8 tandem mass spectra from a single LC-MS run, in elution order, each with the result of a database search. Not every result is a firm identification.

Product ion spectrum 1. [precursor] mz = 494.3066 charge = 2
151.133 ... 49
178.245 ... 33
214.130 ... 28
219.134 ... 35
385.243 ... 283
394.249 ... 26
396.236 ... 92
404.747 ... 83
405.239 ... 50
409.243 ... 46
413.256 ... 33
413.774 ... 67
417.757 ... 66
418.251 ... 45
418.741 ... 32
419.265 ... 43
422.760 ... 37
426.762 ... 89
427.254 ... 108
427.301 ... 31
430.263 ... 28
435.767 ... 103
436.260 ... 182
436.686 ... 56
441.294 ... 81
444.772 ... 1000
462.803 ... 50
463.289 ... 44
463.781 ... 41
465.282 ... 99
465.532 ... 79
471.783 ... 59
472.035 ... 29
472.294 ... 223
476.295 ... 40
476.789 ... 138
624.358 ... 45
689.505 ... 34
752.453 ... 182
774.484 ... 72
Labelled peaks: b2+ (214.130), y2+ (219.134), b7++ (385.243), b8-H2O++ (426.762), b8-NH3++ (427.254), y4-H2O+ (430.263), b8++ (435.767), b6-NH3+ (624.358), b7-NH3+ (752.453), y7+ (774.484)
Candidate sequences:
* GRLRGTKTV	highly likely, 90%
Calculated mass: 986.5985 Da; Backbone bonds with an ion: 3 of 8; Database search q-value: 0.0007; Source protein: Large ribosomal subunit protein uL2 (RPL8, P62917); Observed mass: 986.599 Da

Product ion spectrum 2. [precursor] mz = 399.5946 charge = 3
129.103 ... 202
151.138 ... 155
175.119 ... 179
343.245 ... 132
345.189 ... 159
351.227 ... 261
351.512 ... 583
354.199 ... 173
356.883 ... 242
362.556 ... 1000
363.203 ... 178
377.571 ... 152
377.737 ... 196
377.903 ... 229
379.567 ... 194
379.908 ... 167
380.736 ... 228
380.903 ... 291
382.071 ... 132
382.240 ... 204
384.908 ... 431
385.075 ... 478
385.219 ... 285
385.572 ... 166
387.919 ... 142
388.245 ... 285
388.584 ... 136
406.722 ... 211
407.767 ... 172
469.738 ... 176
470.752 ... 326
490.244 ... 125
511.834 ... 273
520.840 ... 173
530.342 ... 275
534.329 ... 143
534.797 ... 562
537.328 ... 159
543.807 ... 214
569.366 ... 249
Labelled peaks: y1+ (175.119), y3-NH3+ (385.219), b8++ (511.834), y8++ (520.840), y4+ (530.342), b4-NH3+ (537.328)
Candidate sequences:
* RRQIIKLNR	highly likely, 85%
Calculated mass: 1195.7626 Da; Backbone bonds with an ion: 3 of 8; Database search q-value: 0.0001; Source protein: Mitochondrial fission factor (MFF, Q9GZY8); Observed mass: 1195.762 Da

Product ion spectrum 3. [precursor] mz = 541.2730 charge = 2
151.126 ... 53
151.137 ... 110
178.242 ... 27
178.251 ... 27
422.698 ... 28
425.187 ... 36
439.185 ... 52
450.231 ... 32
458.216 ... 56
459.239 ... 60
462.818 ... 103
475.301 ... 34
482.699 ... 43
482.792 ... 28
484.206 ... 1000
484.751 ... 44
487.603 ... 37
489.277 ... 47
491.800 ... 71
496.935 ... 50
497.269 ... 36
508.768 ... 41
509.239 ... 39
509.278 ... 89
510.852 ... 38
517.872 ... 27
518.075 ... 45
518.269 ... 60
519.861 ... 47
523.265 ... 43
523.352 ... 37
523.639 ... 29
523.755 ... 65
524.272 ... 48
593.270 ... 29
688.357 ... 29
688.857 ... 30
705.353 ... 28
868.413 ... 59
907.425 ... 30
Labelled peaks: y4+ (489.277), b5+ (593.270), y6+ (705.353), y7+ (868.413), b8+ (907.425)
Candidate sequences:
* GRYSENISR	highly likely, 90%
Calculated mass: 1080.5312 Da; Backbone bonds with an ion: 4 of 8; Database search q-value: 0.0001; Source protein: C-C chemokine receptor type 6 (CCR6, P51684); Observed mass: 1080.531 Da

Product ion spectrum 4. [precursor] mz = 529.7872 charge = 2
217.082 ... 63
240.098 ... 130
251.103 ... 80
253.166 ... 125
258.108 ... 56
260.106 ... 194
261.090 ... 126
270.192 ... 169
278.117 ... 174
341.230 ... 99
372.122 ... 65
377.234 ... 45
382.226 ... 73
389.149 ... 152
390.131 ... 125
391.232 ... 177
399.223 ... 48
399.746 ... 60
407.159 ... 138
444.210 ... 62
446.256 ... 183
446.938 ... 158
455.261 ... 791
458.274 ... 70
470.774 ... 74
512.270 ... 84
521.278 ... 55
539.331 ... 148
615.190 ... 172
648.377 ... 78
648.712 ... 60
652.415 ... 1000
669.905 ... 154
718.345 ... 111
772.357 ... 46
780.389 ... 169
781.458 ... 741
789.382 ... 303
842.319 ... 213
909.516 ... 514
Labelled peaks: int EQ-H2O (240.098), b2-NH3+ (253.166), int EQ (258.108), y2-H2O+ (260.106), y2-NH3+ (261.090), b2+ (270.192), y2+ (278.117), b3+ (341.230), b7-H2O++ (382.226), y3-H2O+ (389.149), y3-NH3+ (390.131), b7++ (391.232), y3+ (407.159), b8-H2O++ (446.256), b8++ (455.261), prec-NH3++ (521.278), b5+ (539.331), b6+ (652.415), y6+ (718.345), y7-NH3+ (772.357), b7+ (781.458), y7+ (789.382), b8+ (909.516)
Candidate sequences:
* IRAPTIEQM	almost certain, 99%
Calculated mass: 1057.5590 Da; Backbone bonds with an ion: 6 of 8; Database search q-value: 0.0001; Source protein: Mitogen-activated protein kinase 1 (MAPK1, P28482); Observed mass: 1057.560 Da

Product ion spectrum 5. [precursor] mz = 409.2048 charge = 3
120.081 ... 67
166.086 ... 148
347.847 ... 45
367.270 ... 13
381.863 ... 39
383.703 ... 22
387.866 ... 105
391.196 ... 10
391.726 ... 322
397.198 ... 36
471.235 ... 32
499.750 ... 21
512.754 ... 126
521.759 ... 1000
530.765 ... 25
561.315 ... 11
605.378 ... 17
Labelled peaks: imm. F (120.081), y1+ (166.086), b7-H2O++ (471.235), b8-H2O++ (521.759), b8++ (530.765)
Candidate sequences:
* EEFRIHFTF	about even, 60%
Observed mass: 1224.593 Da

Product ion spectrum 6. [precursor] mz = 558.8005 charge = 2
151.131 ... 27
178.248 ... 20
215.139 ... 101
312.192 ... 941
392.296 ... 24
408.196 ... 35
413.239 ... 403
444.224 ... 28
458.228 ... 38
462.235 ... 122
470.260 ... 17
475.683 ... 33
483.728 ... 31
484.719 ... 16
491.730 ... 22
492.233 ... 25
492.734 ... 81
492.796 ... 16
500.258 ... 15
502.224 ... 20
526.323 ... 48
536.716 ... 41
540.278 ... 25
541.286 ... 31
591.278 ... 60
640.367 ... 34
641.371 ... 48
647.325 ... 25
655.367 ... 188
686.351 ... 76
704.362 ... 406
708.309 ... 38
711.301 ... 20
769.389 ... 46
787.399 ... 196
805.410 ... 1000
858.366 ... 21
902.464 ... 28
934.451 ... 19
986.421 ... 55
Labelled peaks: y2+ (215.139), y3+ (312.192), y4+ (413.239), b5-H2O+ (444.224), b5+ (462.235), y5+ (526.323), b6+ (591.278), y6+ (655.367), b7-H2O+ (686.351), b7+ (704.362), b8-H2O+ (787.399), b8+ (805.410), b9+ (902.464)
Candidate sequences:
* SLGGFEITPPV	almost certain, 99%
Calculated mass: 1115.5863 Da; Backbone bonds with an ion: 5 of 10; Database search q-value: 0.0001; Source protein: Nucleophosmin (NPM1, P06748); Observed mass: 1115.586 Da

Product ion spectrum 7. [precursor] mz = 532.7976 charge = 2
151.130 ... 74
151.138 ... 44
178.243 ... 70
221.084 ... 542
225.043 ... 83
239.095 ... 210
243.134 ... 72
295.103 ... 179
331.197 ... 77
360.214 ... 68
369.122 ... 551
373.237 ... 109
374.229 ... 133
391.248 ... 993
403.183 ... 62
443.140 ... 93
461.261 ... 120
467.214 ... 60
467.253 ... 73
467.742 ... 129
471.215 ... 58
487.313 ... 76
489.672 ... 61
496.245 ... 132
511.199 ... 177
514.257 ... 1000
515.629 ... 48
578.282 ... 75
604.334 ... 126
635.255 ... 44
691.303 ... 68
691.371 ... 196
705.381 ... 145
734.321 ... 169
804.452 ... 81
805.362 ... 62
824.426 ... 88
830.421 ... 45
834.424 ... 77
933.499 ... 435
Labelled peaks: y3+ (360.214), y4+ (461.261), b5+ (604.334), b6+ (705.381), b7+ (834.424), b8+ (933.499)
Candidate sequences:
* FLTELTEVL	highly likely, 90%
Calculated mass: 1063.5801 Da; Backbone bonds with an ion: 4 of 8; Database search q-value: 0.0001; Source protein: Metalloreductase STEAP4 (STEAP4, Q687X5); Observed mass: 1063.581 Da
Probably mixed in: YLTAEILEL, charge 2, m/z 532.80; its peaks: y3+ (374.229), y4+ (487.313), b5+ (578.282), b6+ (691.371), b7+ (804.452)

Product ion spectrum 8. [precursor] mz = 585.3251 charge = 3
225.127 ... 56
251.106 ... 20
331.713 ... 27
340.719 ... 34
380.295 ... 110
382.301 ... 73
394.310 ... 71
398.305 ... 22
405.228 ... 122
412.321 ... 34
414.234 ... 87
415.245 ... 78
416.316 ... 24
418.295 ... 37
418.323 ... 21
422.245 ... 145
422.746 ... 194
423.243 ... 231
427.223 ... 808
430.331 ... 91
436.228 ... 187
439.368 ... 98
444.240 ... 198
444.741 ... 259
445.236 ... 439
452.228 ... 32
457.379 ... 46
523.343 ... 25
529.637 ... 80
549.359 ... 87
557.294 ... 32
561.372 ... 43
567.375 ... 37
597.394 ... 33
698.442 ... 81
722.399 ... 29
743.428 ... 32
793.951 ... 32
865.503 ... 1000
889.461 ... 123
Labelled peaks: none made
Candidate sequences: not identified
Observed mass: 1752.953 Da

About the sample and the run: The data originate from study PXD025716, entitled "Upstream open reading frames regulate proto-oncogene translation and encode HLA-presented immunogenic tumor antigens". The sample was prepared from Homo sapiens. Recorded for this sample: material: CD34-enriched hematopoietic progenitor cells from mobilized blood; clinical group: benign (no hematological malignancy); extract: HLA class I peptides (W6/32 immunoaffinity); method: nano-LC-MS/MS, Orbitrap Fusion Lumos, CID, positive. The peptides were not produced by a protease digestion step. The fragments were produced by CID.